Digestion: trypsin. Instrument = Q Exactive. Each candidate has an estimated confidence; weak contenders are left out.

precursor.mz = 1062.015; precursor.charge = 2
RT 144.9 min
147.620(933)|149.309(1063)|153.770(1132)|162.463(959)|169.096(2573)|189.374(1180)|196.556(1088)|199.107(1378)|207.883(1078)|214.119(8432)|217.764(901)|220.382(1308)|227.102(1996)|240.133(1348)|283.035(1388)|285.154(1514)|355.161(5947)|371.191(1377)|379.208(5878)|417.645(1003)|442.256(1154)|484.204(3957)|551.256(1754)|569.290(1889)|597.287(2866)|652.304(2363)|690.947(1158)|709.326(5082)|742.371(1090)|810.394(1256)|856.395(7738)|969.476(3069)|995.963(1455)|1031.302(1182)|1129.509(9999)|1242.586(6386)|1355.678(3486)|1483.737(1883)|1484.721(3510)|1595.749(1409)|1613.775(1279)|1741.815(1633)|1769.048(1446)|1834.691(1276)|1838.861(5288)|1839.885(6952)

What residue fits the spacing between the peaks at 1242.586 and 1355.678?
Difference 113.092, in line with leucine or isoleucine (L/I) (residue mass 113.084).

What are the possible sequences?
AAAAPEQELLC(cam)IFGTGDFGR (confident, 99%)

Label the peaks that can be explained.
ion	m/z
AP internal	169.096
PE-CO internal	199.107
b3	214.119
PE internal	227.102
AAP internal	240.133
b4	285.154
PEQ internal	355.161
QEL internal	371.191
y3	379.208
PEQE internal	484.204
y5	551.256
PEQEL internal	597.287
y6	652.304
y7	709.326
y8	856.395
y9	969.476
y10	1129.509
y11	1242.586
y12	1355.678
y13	1484.721
y14-NH3	1595.749
y15	1741.815
y16	1838.861

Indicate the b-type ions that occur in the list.
b3 and b4.

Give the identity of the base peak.
m/z 1129.509 is labelled y10, which refers to the last 10 residues (CIFGTGDFGR), charge 1+.